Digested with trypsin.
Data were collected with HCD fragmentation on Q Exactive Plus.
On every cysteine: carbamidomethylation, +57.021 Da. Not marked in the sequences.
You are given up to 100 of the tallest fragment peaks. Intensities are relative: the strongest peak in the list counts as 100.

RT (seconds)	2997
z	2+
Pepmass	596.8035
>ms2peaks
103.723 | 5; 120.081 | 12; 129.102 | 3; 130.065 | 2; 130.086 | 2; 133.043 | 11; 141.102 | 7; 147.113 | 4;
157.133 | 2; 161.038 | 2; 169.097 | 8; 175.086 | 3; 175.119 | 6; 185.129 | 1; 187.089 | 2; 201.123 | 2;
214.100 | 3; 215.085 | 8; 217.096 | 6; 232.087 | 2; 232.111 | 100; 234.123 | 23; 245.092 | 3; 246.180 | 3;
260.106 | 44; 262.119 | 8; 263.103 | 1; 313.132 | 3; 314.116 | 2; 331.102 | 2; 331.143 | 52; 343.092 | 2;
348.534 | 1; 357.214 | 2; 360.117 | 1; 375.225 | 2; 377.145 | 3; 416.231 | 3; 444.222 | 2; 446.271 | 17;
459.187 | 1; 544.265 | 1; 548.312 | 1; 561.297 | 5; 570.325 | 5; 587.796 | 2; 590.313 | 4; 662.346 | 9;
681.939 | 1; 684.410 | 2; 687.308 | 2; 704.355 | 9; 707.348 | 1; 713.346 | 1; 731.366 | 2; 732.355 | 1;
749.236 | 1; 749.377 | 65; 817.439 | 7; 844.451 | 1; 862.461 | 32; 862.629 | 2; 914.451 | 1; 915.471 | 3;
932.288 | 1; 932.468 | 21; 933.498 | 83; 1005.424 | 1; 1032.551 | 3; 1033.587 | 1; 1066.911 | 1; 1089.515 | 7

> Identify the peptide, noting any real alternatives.
1. CVAISTDASLR [99%]

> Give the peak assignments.
175.119 y1+, 446.271 y4+, 561.297 y5+, 662.346 y6+, 749.377 y7+, 862.461 y8+, 933.498 y9+, 260.106 b2+, 331.143 b3+, 444.222 b4+, 731.366 y7-H2O+, 732.355 y7-NH3+, 844.451 y8-H2O+, 313.132 b3-H2O+, 133.043 a1+, 232.111 a2+, 416.231 a4+, 587.796 p-H2O++, 157.133 AI-CO internal, 185.129 AI internal, 201.123 IS internal
Apparently also in the isolation window: NFDLNSQEVK [z=2] - 147.113 y1+, 246.180 y2+, 262.119 b2+, 375.225 y3+, 377.145 b3+, 590.313 y5+, 704.355 y6+, 817.439 y7+, 932.468 y8+